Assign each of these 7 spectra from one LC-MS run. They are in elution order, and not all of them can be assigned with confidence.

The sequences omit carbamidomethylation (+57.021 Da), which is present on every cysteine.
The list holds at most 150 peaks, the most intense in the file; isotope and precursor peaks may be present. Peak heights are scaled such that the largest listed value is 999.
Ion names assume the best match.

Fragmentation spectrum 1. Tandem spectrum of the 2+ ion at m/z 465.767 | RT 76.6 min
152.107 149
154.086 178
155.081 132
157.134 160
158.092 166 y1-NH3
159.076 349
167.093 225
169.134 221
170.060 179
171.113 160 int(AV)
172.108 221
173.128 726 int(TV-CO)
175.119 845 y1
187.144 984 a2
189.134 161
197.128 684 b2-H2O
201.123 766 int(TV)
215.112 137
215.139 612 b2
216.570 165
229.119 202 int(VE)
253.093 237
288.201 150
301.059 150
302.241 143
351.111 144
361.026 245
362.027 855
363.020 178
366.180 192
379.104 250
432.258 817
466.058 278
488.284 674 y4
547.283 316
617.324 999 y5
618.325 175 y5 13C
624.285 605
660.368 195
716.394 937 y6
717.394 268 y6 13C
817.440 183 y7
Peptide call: LTVEE[Methyl]AVR
ID confidence: 0.50
Could also be: LTVEEAVR[Methyl] - 0.40
The peaks do not settle the modification site.

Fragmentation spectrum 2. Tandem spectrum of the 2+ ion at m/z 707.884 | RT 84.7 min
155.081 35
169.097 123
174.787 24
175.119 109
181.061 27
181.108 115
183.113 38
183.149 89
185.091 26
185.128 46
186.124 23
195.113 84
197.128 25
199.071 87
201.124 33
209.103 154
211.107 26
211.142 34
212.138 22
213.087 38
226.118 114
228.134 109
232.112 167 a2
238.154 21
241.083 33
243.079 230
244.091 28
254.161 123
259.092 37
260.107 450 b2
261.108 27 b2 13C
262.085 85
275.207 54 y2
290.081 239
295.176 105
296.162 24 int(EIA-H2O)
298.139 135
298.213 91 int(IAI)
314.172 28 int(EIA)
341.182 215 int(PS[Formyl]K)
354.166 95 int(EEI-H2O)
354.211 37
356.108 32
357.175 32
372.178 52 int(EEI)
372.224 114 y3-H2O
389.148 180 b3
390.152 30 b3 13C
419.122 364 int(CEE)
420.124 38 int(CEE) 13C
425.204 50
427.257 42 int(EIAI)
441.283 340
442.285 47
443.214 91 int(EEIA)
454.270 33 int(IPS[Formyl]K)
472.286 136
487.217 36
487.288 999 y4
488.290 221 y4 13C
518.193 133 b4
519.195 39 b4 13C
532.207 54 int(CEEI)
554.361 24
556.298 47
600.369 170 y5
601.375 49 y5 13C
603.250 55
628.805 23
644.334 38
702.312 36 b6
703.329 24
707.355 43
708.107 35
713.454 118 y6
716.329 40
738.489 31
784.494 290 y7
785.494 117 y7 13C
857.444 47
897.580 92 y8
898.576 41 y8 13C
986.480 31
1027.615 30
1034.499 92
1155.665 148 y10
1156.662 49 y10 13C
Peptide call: VCEEIAIIPS[Formyl]KK
ID confidence: 0.80
Could also be: VCEEIAIIPSKK[Formyl] - 0.05
The peaks do not settle the modification site.

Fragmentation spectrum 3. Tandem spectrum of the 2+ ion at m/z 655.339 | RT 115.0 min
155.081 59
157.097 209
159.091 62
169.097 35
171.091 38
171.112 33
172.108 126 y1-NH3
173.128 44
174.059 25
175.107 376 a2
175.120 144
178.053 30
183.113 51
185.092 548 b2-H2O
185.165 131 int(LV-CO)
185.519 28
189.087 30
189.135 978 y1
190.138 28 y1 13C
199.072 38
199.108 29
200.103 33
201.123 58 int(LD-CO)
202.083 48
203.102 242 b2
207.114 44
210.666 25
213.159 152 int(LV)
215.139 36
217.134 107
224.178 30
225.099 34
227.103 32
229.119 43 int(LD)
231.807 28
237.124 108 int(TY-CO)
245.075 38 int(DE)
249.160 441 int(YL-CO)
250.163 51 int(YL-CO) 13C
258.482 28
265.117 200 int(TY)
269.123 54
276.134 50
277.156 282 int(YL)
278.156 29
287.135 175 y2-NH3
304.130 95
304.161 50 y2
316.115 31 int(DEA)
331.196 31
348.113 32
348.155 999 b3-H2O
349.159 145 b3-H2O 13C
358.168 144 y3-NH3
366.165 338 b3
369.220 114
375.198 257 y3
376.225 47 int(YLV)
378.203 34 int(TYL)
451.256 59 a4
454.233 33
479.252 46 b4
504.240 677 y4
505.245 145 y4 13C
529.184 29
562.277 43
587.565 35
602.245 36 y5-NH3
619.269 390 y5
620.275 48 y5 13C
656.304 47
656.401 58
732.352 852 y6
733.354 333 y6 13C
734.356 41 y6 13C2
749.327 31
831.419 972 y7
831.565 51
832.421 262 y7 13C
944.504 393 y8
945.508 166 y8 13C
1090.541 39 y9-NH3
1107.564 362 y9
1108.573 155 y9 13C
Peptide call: TTYLVLDEADR[Methyl]
ID confidence: 0.75
Could also be: TTYLVLDEAD[Methyl]R - 0.15
The peaks do not settle the modification site.

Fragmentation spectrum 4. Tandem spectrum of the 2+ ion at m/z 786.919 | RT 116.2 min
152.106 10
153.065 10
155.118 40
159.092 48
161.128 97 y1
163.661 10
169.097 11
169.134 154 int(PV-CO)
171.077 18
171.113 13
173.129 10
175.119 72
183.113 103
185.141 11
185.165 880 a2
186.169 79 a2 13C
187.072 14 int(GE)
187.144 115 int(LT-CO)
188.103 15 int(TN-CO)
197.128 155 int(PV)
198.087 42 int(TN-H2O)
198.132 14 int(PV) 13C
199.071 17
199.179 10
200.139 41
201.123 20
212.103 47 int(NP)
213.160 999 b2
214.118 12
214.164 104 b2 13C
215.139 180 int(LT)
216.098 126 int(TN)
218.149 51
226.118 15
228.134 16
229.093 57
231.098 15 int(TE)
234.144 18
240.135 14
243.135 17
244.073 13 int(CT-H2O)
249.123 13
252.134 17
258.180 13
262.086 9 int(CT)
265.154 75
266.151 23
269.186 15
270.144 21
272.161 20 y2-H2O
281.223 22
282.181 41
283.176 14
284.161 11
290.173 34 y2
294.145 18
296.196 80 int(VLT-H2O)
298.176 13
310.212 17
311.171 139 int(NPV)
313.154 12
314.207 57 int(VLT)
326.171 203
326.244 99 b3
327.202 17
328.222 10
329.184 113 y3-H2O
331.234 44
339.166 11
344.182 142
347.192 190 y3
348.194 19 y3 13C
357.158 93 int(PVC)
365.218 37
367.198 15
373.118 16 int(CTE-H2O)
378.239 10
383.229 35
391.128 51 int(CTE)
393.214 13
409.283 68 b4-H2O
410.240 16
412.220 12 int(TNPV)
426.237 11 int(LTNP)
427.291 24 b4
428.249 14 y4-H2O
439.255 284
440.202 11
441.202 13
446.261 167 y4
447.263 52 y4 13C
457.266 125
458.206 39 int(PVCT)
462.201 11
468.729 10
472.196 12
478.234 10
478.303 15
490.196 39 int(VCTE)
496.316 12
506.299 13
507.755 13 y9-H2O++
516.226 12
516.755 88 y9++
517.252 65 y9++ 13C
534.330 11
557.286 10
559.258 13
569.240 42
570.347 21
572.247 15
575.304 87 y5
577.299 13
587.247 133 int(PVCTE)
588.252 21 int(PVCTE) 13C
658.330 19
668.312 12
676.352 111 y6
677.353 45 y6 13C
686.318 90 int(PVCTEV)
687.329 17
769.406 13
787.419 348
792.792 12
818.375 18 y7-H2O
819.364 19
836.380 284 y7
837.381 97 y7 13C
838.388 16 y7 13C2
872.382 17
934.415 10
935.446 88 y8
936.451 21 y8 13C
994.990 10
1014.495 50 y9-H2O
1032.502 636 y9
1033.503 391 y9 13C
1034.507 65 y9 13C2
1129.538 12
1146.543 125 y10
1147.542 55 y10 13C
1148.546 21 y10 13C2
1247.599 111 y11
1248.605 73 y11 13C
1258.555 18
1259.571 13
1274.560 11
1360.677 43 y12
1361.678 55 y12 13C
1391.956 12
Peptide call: IVLTNPVCTEVGEK[Methyl]
ID confidence: 0.50
Could also be: IVLTNPVCTEVGE[Methyl]K - 0.40
The peaks do not settle the modification site.

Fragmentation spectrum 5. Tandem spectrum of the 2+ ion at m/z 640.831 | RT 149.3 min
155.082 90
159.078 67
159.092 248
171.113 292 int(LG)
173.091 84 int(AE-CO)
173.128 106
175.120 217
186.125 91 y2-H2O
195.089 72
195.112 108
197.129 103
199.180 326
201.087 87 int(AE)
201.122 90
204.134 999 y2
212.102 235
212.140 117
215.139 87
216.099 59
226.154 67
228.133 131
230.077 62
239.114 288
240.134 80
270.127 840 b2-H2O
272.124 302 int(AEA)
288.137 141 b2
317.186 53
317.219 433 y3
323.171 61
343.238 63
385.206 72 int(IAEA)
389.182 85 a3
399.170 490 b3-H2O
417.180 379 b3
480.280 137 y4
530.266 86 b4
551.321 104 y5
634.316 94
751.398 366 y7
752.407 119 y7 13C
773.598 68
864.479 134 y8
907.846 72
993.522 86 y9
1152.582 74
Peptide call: [Formyl]-MKEIAEAYLGK
ID confidence: 0.90

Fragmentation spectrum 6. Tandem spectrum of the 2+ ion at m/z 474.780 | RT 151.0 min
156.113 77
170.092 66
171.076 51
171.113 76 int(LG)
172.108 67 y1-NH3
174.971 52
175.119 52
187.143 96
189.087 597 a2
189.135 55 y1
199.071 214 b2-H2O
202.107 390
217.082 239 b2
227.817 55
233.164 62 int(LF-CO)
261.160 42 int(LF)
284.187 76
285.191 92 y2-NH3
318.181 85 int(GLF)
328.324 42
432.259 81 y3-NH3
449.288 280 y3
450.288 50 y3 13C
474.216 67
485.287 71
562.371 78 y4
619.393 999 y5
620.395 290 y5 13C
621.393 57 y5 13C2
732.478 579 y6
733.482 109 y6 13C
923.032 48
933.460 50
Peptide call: DTLGLFLR[Methyl]
ID confidence: 0.90

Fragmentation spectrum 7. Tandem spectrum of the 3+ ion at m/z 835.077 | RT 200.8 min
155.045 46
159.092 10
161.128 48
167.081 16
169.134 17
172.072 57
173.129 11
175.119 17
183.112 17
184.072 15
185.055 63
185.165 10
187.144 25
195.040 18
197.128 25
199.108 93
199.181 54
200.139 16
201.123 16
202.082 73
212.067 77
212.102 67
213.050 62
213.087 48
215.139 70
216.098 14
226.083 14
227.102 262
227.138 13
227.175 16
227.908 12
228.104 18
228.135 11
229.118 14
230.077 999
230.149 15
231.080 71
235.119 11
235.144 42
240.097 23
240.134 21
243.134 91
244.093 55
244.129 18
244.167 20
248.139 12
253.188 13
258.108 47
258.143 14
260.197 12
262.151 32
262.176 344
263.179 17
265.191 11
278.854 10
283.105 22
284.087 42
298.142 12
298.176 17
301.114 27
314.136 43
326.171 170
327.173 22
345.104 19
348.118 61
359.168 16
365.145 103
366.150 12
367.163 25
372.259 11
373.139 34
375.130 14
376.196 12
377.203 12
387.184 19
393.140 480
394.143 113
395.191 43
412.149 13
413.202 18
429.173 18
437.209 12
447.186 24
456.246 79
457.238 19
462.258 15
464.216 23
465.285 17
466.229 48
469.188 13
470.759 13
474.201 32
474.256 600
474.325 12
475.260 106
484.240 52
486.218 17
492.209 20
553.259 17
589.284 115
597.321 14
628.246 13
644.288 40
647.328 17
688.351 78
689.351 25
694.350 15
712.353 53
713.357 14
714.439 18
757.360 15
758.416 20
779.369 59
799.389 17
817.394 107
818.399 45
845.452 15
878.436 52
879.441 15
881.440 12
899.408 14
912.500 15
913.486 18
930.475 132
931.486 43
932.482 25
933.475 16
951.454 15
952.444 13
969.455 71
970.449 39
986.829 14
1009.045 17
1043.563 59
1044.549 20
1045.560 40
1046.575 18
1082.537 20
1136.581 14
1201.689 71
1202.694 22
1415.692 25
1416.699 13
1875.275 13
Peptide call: unknown

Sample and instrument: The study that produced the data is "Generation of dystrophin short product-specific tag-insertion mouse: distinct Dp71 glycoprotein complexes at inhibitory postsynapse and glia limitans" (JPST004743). Sample organism: Mus musculus. Protease for the digest: trypsin. How were the spectra acquired? On Q Exactive, using HCD.